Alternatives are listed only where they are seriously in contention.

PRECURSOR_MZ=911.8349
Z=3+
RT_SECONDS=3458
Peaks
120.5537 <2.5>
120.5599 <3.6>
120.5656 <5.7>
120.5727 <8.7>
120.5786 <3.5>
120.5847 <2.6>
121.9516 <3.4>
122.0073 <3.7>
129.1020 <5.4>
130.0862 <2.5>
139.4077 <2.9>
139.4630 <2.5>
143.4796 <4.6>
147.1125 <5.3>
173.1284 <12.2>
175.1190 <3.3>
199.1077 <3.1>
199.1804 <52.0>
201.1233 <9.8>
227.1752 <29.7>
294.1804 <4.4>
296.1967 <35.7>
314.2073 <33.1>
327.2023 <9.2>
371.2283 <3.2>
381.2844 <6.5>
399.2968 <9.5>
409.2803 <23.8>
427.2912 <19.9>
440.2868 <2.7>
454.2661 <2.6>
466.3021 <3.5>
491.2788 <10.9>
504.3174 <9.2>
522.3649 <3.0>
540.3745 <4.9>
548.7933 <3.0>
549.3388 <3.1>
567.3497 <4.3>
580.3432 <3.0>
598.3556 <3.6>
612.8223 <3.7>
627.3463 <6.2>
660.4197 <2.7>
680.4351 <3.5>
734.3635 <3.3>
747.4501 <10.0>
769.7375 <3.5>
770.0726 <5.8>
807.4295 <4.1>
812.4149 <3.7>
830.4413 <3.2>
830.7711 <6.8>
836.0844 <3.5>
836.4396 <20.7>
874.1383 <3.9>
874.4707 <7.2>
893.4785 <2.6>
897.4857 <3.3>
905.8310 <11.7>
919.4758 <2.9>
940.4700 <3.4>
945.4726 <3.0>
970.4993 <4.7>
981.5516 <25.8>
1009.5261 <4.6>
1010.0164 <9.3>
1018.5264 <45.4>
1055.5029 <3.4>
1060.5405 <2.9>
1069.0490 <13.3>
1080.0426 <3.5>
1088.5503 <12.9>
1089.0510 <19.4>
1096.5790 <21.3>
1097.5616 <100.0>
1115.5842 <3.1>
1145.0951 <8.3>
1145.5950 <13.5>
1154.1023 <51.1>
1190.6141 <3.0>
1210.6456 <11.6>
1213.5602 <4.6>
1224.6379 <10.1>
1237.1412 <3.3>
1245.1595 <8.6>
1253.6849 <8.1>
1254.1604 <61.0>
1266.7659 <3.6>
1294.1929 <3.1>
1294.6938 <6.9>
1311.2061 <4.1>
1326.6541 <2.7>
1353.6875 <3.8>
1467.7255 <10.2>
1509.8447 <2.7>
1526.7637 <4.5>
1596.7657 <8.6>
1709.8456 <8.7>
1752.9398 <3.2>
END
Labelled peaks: y1 (147.11), y2 (294.18), y4 (504.32), y5 (660.42), y6 (747.45), y8 (981.55), y8^2 (491.28), y9 (1096.58), y9^2 (548.79), y10 (1224.64), y10^2 (612.82), y11 (1353.69), y12 (1467.73), y12^2 (734.36), y13 (1596.77), y14 (1709.85), y15^2 (919.48), y17^2 (1018.53), y18^2 (1069.05), y19^2 (1097.56), y20^2 (1154.10), y21^2 (1210.65), y21^3 (807.43), y22^2 (1254.16), y22^3 (836.44), y23^3 (874.14), b2 (227.18), b3 (314.21), b4 (427.29), b5 (540.37), b12 (1266.77), b14 (1509.84), b16 (1752.94), b20^2 (1115.58), b23^2 (1294.19), y1-H2O (129.10), y1-NH3 (130.09), y17-H2O^2 (1009.53), y17-NH3^2 (1010.02), y18-NH3^2 (1060.54), y19-H2O^2 (1088.55), y19-NH3^2 (1089.05), y20-H2O^2 (1145.10), y20-NH3^2 (1145.60), y22-H2O^2 (1245.16), b3-H2O (296.20), b4-H2O (409.28), b5-H2O (522.36), b7-H2O (680.44), a2 (199.18), a4 (399.30), parent-H2O^3 (905.83), int. IS-CO (173.13), int. TP (199.11), int. IS (201.12), int. PTK (327.20), int. KLE (371.23), int. PTKL (440.29), y23^3 M+1 (874.47), b23^2 M+1 (1294.69)
Sequences that fit:
- IISILGTPTKLENEQDAYSRPLFK: confident
PTMs: none; Formula: C124H201N31O38; Monoisotopic mass: 2732.4749 Da; Intensity explained: 84%; Bonds covered: 20 of 23; Protein: Condensin complex subunit 1 (dpy-28, Q9U2M1); Order taken from the database: P8-T9, A17-Y18, P21-L22

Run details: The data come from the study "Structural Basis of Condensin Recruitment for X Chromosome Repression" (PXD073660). The sample derives from Caenorhabditis elegans. Recombinant proteins cross-linked with 0.5 mM BS3, cross-linked bands excised from SDS-PAGE, in-gel trypsin digest; Vanquish Neo with 50 cm µPAC Neo column, 60 min gradient; Orbitrap Ascend DDA, stepped HCD. The sample: treatment: BS3 cross-linking; dose: 0.5 mM BS3; extract: in-gel trypsin digest of cross-linked bands. Cleavage enzyme: trypsin. Run on Orbitrap Ascend.